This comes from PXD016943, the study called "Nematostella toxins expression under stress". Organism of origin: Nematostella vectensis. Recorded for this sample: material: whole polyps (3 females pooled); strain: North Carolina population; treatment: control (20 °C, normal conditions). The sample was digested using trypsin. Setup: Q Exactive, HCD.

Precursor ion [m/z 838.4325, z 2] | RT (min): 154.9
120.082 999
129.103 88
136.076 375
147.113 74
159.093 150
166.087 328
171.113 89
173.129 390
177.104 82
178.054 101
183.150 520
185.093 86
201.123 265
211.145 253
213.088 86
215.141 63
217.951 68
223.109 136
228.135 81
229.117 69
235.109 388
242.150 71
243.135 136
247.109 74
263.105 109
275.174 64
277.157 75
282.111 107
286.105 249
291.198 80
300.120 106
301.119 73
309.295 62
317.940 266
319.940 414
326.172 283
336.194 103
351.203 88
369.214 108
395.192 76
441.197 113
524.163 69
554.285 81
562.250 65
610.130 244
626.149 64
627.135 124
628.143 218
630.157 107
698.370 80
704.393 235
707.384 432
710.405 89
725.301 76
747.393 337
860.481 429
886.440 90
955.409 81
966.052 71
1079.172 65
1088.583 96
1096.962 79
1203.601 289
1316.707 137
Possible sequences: {"DFPLDDLLAATELDK": 0.99}
Mods: none
Calculated monoisotopic mass: 1674.8352 Da
Share of listed intensity explained: 35%
Bond coverage: 7 of 14
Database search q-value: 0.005
Residues whose order the peaks leave open: D1-F2, D6-L7, A9-D14
Ions assigned: 120.082 -> immonium F, 707.384 -> y13^2, 860.481 -> y8, 235.109 -> a2, 747.393 -> y7, 1203.601 -> y11, 326.172 -> PLD internal, 1316.707 -> y12, 263.105 -> b2, 1088.583 -> y10, 129.103 -> y1-18, 554.285 -> PLDDL internal, 698.370 -> y13-18^2, 147.113 -> y1